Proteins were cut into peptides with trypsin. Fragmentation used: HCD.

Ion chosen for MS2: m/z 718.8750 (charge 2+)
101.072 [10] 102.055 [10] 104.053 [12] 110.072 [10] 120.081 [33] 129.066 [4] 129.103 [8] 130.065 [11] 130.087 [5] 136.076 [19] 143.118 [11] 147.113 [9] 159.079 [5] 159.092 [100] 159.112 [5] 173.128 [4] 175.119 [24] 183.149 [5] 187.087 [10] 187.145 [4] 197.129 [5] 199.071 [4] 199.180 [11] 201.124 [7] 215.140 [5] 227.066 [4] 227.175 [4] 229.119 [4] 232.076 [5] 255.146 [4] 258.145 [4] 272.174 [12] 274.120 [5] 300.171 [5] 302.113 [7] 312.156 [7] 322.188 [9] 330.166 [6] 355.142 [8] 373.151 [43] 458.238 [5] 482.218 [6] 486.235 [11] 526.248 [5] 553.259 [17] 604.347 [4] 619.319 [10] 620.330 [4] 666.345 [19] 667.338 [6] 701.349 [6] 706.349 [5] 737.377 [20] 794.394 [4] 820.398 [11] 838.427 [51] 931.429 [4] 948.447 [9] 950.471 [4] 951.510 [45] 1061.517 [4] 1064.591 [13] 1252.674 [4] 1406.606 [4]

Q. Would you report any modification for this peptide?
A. Yes. Modification(s): carbamidomethylation on C10.

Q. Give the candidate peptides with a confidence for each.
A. ADWLITALAC[Carbamidomethyl]FR, firm, 99%

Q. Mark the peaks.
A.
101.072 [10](unassigned) 102.055 [10](unassigned) 104.053 [12](unassigned) 110.072 [10](unassigned) 120.081 [33](imm. F) 129.066 [4](unassigned) 129.103 [8](unassigned) 130.065 [11](unassigned) 130.087 [5](unassigned) 136.076 [19](unassigned) 143.118 [11](unassigned) 147.113 [9](unassigned) 159.079 [5](a(2)+) 159.092 [100](imm. W) 159.112 [5](unassigned) 173.128 [4](unassigned) 175.119 [24](y(1)+) 183.149 [5](unassigned) 187.087 [10](unassigned) 187.145 [4](IT-CO internal) 197.129 [5](IT-H2O internal) 199.071 [4](unassigned) 199.180 [11](LI-CO internal) 201.124 [7](unassigned) 215.140 [5](IT internal) 227.066 [4](unassigned) 227.175 [4](LI internal) 229.119 [4](unassigned) 232.076 [5](AC[Carbamidomethyl] internal) 255.146 [4](unassigned) 258.145 [4](unassigned) 272.174 [12](WL-CO internal) 274.120 [5](DW-CO internal) 300.171 [5](WL internal) 302.113 [7](DW internal) 312.156 [7](unassigned) 322.188 [9](y(2)+) 330.166 [6](unassigned) 355.142 [8](b(3)-H2O+) 373.151 [43](b(3)+) 458.238 [5](a(4)+) 482.218 [6](y(3)+) 486.235 [11](b(4)+) 526.248 [5](unassigned) 553.259 [17](y(4)+) 604.347 [4](unassigned) 619.319 [10](unassigned) 620.330 [4](unassigned) 666.345 [19](y(5)+) 667.338 [6](unassigned) 701.349 [6](unassigned) 706.349 [5](unassigned) 737.377 [20](y(6)+) 794.394 [4](unassigned) 820.398 [11](unassigned) 838.427 [51](y(7)+) 931.429 [4](unassigned) 948.447 [9](unassigned) 950.471 [4](unassigned) 951.510 [45](y(8)+) 1061.517 [4](unassigned) 1064.591 [13](y(9)+) 1252.674 [4](unassigned) 1406.606 [4](unassigned)

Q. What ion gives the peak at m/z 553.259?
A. You are looking at y(4)+ at m/z 553.259, which corresponds to the last 4 residues (ACFR), charge 1+.

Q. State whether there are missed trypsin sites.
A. Missed sites: 0.

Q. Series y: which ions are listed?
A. y1, y2, y3, y4, y5, y6, y7, y8 and y9.